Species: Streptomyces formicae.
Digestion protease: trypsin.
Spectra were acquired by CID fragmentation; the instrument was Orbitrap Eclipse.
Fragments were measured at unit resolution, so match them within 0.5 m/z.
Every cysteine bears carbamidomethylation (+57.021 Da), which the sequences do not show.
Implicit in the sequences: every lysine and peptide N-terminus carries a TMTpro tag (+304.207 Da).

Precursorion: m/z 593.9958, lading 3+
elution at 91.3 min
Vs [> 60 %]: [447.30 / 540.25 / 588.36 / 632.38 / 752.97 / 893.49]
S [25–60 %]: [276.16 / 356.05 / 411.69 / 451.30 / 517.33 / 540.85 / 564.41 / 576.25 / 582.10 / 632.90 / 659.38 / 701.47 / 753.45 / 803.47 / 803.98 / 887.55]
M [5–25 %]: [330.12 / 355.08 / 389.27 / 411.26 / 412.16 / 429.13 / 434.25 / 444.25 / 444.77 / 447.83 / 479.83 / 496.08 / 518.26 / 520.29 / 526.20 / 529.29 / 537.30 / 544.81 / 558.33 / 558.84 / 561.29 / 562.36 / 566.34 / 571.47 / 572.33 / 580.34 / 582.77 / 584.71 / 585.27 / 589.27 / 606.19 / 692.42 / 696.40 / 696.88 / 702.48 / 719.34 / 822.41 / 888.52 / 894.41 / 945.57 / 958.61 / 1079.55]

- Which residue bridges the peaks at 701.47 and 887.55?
  The gap comes to 186.08. The residue that fits is tryptophan (W), residue mass 186.08.

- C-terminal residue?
  The residue is arginine (R).

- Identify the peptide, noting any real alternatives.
  EPQYAWLAQLTR
Conf.: very strong, 99%

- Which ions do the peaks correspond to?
  276.16,y2
389.27,y3
434.25,b1
444.25,y7^2
479.83,y8^2
517.33,y4
518.26,y4 13C
540.25,b6^2
561.29,y9^2
588.36,y5
589.27,y5 13C
632.38,b8^2
659.38,b3
696.40,b9^2
701.47,y6
702.48,y6 13C
752.97,b10^2
803.47,b11^2
822.41,b4
887.55,y7
888.52,y7 13C
893.49,b5
894.41,b5 13C
958.61,y8
1079.55,b6

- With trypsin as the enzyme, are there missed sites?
  Missed sites: 0.

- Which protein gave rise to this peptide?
  phosphoserine phosphatase (KY5_1405c, A0A291Q4J3), residues 176 to 187.